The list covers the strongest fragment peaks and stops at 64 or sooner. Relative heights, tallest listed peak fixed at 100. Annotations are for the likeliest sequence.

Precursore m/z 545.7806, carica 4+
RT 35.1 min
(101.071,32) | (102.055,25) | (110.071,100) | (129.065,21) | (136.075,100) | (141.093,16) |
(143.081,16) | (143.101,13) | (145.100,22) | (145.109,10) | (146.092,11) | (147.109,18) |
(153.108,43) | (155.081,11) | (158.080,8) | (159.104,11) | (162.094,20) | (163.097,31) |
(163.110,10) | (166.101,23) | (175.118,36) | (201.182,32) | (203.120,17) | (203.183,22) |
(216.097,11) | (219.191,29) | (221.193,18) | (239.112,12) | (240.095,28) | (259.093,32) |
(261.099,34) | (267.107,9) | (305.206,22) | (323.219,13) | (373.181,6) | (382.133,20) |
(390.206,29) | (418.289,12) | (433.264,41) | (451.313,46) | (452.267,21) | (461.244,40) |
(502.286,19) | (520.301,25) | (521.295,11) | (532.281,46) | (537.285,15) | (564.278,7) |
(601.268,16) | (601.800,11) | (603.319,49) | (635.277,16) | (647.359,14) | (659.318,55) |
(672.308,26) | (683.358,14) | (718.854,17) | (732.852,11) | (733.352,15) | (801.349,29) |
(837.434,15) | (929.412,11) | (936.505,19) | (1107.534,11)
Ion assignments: y1+ (175.12), y3+ (390.21), y4+ (461.24), y5+ (532.28), y6+ (603.32), y10+ (1107.53), b1+ (433.26), b2+ (520.30), b3+ (683.36), b5+ (837.43), b6+ (936.51), b7++ (537.29), b8++ (601.80), b9++ (659.32), b10++ (732.85), y3-NH3+ (373.18), b2-H2O+ (502.29), int(AA) (143.08), int(PG) (155.08), int(SQ) (216.10), int(HE-CO) (239.11), int(HE) (267.11), int(HED) (382.13), int(PGVHED) (635.28), imm Q (101.07), imm E (102.06), imm H (110.07), imm Y (136.08), b10++ isotope (733.35)
Peptide: (itraq8)-QSYPGVHEDFIAAASQR
P(correct): 99%
PTMs: an iTRAQ 8-plex tag on the N-terminus | Backbone bonds with an ion: 14 of 16 | Stretches of unproven order: P4-G5, S15-Q16

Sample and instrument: The sample was sourced from Trichinella pseudospiralis. Sample details: material: excretory-secretory products of muscle larvae; time: muscle larva stage; isolates mixed: USA, Australia, Russia (2 channels each). Digested with trypsin. MS instrument: Q Exactive.